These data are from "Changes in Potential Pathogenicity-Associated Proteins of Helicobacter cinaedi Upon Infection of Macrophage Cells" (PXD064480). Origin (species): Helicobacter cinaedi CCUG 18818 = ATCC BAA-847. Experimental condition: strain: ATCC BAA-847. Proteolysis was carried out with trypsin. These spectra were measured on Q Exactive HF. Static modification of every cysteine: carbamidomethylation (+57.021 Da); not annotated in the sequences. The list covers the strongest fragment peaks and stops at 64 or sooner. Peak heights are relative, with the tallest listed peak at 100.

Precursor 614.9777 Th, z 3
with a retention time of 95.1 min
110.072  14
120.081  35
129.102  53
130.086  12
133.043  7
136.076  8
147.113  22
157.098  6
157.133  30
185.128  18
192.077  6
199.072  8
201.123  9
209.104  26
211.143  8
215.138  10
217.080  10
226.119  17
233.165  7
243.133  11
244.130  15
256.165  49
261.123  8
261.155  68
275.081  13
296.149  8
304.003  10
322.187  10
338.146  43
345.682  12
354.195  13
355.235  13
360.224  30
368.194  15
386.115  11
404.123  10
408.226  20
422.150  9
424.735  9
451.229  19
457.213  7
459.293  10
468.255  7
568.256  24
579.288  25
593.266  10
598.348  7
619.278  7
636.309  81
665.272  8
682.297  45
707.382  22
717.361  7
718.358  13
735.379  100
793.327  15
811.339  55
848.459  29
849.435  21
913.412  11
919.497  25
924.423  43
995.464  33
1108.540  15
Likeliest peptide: AHEIQGVLALENCFNK
Reliability: high
Modified residues: only the fixed ones
Elemental formula: C80H127N23O25S
Cleavages seen: 14 of 15
Source protein: 2-methylcitrate dehydratase (prpD, A0AAI8MPE0)
Location: 155-170
Species: Helicobacter cinaedi
Measured neutral mass: 1841.911 Da
Order not fixed by the main ion series: A1-H2
Explained peaks: Imm-H (110.072); Imm-F (120.081); y_1-H2O (129.102); y_1-NH3 (130.086); Imm-C(cam) (133.043); y_1 (147.113); int GV (157.098); int LA-CO (157.133); int LA (185.128); b_2 (209.104); int EI-CO (215.138); b_4++ (226.119); int EI (243.133); y_2-NH3 (244.130); y_2 (261.155); int NC (275.081); b_3 (338.146); b_7++ (368.194); int ENC-H2O (386.115); int ENC (404.123); y_3 (408.226); int NCF (422.150); b_8++ (424.735); b_4 (451.229); y_4 (568.256); b_5 (579.288); b_6-NH3 (619.278); b_6 (636.309); y_5-NH3 (665.272); y_5 (682.297); a_7 (707.382); b_7-H2O (717.361); b_13++ (718.358); b_7 (735.379); y_6-H2O (793.327); y_6 (811.339); b_8 (848.459); b_9 (919.497); y_7 (924.423); y_8 (995.464); y_9 (1108.540)